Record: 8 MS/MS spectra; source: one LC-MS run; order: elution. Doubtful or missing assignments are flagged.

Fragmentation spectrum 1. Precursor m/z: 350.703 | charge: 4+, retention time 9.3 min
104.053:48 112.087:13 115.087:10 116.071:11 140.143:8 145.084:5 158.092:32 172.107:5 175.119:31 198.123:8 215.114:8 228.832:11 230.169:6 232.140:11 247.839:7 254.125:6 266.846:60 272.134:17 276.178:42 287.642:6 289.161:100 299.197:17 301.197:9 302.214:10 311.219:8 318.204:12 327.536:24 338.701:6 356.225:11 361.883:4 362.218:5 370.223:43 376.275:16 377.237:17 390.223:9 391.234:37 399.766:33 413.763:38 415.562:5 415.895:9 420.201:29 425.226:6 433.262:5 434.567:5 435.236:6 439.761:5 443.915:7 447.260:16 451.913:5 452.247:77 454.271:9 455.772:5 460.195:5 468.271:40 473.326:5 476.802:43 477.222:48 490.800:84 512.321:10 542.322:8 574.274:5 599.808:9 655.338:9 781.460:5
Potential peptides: unknown

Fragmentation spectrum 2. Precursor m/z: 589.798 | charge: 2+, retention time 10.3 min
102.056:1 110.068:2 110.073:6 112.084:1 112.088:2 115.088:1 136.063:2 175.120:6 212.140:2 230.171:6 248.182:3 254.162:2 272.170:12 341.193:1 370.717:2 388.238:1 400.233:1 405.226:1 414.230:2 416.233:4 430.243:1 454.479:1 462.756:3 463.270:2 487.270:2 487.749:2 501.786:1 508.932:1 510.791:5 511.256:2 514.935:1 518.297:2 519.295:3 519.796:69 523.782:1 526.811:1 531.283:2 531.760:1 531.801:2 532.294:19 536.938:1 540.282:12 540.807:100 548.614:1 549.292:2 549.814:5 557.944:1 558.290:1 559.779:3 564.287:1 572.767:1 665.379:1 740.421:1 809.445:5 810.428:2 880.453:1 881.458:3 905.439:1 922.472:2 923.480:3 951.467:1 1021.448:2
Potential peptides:
- [+229.1629]-GEAPRS[+79.9663]PR [55%]
- [+229.1629]-QEPRS[+79.9663]PR [15%]
Ion assignments (first sequence): 102.056 is E immonium, 175.120 is y1, 230.171 is tag ion, 254.162 is y2-H2O, 272.170 is y2, 341.193 is y3-H3PO4, 370.717 is b5++, 388.238 is a2, 405.226 is b6-H3PO4++, 416.233 is b2, 487.270 is b3, 540.807 is p-H3PO4++, 665.379 is y6-H3PO4, 740.421 is b5, 809.445 is b6-H3PO4

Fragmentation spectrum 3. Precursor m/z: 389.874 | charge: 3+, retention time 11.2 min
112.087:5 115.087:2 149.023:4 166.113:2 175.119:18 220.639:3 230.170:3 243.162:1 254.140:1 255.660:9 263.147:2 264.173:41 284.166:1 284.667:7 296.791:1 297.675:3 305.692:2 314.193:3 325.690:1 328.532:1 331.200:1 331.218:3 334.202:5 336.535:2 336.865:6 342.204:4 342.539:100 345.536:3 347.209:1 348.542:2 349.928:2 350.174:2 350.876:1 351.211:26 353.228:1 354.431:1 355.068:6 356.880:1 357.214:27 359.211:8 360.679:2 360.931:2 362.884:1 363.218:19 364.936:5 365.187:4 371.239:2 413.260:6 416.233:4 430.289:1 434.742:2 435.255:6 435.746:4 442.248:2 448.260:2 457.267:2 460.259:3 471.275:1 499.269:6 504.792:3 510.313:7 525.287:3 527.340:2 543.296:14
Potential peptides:
- [+229.1629]-ETT[+79.9663]PVRR [95%]
Intensity explained: 38%
Backbone bonds with an ion: 6 of 6
Species: Danio rerio
Ion assignments: 112.087 is R-NH3 immonium, 166.113 is y2++, 175.119 is y1, 230.170 is tag ion, 255.660 is y4-NH3++, 264.173 is y4++, 305.692 is y5-H3PO4++, 314.193 is y2-NH3, 331.218 is y2, 353.228 is internal PVR, 357.214 is p-H3PO4+++, 359.211 is b1, 413.260 is y3-NH3, 430.289 is y3, 442.248 is b2-H2O, 448.260 is b6-H3PO4++, 460.259 is b2, 510.313 is y4-NH3, 527.340 is y4, 543.296 is b3-H3PO4

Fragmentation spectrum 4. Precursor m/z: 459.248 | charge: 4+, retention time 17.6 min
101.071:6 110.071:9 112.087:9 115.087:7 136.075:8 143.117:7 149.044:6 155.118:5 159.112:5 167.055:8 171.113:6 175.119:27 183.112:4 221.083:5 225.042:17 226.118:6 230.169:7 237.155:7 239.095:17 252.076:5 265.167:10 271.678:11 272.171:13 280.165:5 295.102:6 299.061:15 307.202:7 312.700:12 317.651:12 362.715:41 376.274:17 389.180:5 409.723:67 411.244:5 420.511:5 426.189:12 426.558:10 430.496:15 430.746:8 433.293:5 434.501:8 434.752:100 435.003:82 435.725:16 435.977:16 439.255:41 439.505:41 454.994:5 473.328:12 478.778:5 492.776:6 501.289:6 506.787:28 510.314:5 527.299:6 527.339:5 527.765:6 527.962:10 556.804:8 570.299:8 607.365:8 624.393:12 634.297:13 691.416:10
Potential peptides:
- [+229.1629]-SRPAT[+79.9663]PYQPPVRR [75%]
- [+229.1629]-S[+79.9663]RPATPYQPPVRR [10%]
Species: Danio rerio
Ion assignments (first sequence): 101.071 is Q immonium, 112.087 is R-NH3 immonium, 136.075 is Y immonium, 175.119 is y1, 230.169 is tag ion, 237.155 is b2++, 312.700 is y5++, 362.715 is b5-H3PO4++, 389.180 is internal PYQ, 411.244 is b6-H3PO4++, 434.752 is p-H3PO4++++, 435.003 is p-H3PO4++++ iso1, 454.994 is p-NH3++++, 492.776 is b7-H3PO4++, 506.787 is y8++, 510.314 is y4-NH3, 527.339 is y4, 556.804 is b8-H3PO4++, 607.365 is y5-NH3, 624.393 is y5

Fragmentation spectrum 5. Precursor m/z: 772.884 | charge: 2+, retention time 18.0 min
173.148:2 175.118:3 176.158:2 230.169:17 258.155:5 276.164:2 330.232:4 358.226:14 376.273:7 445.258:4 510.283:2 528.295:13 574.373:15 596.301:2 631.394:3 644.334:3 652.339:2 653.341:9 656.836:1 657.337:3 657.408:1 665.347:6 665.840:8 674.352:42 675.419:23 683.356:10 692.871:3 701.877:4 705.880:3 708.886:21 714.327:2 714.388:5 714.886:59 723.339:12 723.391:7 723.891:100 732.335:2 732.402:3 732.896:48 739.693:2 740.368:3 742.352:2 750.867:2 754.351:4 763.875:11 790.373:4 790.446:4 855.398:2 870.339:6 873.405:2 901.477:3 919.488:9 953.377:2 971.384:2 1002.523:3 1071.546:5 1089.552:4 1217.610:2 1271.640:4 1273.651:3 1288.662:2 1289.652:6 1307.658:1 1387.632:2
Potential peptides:
- [+229.1629]-QST[+79.9663]EDTPTK[+229.1629] [95%]
Intensity explained: 44%
Backbone bonds with an ion: 7 of 8
Species: Danio rerio
Ion assignments: 230.169 is tag ion, 330.232 is a1, 358.226 is b1, 376.273 is y1, 445.258 is b2, 528.295 is b3-H3PO4, 574.373 is y3, 657.337 is b4-H3PO4, 657.408 is y4-H2O, 675.419 is y4, 723.891 is p-H3PO4++, 763.875 is p-H2O++, 790.446 is y5, 870.339 is b5, 873.405 is b6-H3PO4, 901.477 is y6-H2O, 919.488 is y6, 953.377 is b6-H2O, 971.384 is b6, 1002.523 is y7-H3PO4, 1089.552 is y8-H3PO4

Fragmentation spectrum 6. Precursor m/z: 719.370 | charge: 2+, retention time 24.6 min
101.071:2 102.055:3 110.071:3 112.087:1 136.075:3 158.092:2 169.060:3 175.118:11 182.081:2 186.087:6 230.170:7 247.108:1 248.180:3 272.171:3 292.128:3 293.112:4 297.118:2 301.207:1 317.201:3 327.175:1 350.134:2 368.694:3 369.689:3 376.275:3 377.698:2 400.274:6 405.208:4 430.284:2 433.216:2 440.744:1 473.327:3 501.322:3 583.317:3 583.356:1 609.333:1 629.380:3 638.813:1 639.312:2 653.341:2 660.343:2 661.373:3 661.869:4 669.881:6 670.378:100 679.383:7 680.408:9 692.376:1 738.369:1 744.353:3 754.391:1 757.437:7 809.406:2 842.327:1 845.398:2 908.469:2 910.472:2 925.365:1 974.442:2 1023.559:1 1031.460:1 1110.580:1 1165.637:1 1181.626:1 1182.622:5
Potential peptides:
- [+229.1629]-SLAQQPS[+79.9663]IER [75%]
Ion assignments: 101.071 is Q immonium, 102.055 is E immonium, 112.087 is R-NH3 immonium, 158.092 is y1-NH3, 175.118 is y1, 230.170 is tag ion, 317.201 is b1, 430.284 is b2, 473.327 is a3, 501.322 is b3, 583.317 is y5-H3PO4, 629.380 is b4, 670.378 is p-H3PO4++, 757.437 is b5, 910.472 is y8-H3PO4, 1023.559 is y9-H3PO4, 1165.637 is b9-H3PO4

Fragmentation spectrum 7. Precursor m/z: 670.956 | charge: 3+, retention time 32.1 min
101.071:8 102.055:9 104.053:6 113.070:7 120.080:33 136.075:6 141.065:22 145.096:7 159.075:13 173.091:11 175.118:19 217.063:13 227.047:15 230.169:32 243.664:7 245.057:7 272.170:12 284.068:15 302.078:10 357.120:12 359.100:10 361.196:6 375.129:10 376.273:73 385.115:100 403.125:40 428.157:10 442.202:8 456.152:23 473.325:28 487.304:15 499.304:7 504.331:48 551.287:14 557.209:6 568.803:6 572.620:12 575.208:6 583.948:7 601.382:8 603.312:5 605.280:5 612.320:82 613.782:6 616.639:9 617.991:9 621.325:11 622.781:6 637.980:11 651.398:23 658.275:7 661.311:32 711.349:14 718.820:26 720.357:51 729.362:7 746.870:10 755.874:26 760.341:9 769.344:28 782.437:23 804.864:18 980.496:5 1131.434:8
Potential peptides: no peptide assigned

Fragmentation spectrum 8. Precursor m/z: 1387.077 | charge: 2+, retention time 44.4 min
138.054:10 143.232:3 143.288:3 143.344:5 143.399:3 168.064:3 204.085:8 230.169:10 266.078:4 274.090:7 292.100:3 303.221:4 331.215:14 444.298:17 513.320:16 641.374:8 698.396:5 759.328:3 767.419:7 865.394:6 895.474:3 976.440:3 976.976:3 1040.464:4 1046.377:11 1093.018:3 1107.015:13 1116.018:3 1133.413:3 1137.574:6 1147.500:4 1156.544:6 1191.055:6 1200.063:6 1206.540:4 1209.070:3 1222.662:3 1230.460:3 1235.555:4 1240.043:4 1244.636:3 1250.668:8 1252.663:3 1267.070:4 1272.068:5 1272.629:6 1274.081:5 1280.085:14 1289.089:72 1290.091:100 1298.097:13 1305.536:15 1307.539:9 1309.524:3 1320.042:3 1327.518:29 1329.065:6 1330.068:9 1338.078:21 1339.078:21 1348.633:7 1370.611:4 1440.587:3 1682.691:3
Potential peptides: none found

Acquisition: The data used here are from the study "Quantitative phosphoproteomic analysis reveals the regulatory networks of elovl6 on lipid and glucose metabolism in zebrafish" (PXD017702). The sample under study is from Danio rerio. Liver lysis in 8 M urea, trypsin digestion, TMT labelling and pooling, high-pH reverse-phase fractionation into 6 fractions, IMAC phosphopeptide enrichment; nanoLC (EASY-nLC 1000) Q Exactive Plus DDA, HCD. Conditions of this sample: material: liver; extract: IMAC phosphopeptide enrichment; tmt mix: wild type and elovl6 knockout livers. Proteolytic enzyme: trypsin. Instrument used: Q Exactive Plus. Fragmentation used: HCD.